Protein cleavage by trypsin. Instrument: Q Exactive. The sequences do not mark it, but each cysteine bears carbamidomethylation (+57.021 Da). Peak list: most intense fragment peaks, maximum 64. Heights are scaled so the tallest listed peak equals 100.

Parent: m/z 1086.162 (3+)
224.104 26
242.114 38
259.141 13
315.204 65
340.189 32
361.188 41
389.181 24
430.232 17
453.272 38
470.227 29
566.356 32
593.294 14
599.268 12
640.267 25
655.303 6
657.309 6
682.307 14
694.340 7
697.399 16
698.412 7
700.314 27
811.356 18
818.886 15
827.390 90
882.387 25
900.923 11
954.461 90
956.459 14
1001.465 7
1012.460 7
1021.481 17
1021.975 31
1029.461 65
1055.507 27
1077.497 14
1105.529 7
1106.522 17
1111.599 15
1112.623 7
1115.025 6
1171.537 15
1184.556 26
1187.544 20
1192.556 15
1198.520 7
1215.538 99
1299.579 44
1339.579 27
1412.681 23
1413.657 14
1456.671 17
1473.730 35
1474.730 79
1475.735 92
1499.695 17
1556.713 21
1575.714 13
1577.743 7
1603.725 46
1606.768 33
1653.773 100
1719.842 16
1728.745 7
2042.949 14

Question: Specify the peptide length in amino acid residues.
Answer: Its length is 29 residues.

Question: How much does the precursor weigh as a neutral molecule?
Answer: 3255.464 Da = 3 × (m/z − 1.00728).

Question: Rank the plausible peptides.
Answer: GQMQTHQAFWPSGFPGSLDETPYTYDPAK
Certainty: confident
Alternatives: none

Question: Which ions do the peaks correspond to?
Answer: {"y3": 315.204, "y4": 430.232, "y5": 593.294, "y6": 694.340, "y8": 954.461, "y9": 1055.507, "y10": 1184.556, "y11": 1299.579, "y13": 1499.695, "y14": 1556.713, "y15": 1653.773, "y15^2": 827.390, "y16^2": 900.923, "y19^2": 1021.481, "b7": 811.356, "b8": 882.387, "b9": 1029.461, "b10": 1215.538, "b12^2": 700.314, "b14": 1603.725, "y15-NH3^2": 818.886, "y19-H2O^2": 1012.460, "b10-NH3": 1198.520, "b10-H2O^2": 599.268, "a9": 1001.465, "a10": 1187.544, "a14": 1575.714, "internal PSG-H2O": 224.104, "internal PSG": 242.114, "internal PSGF": 389.181, "internal PGSLD": 470.227, "internal PYTYD": 640.267, "y19^2 iso1": 1021.975}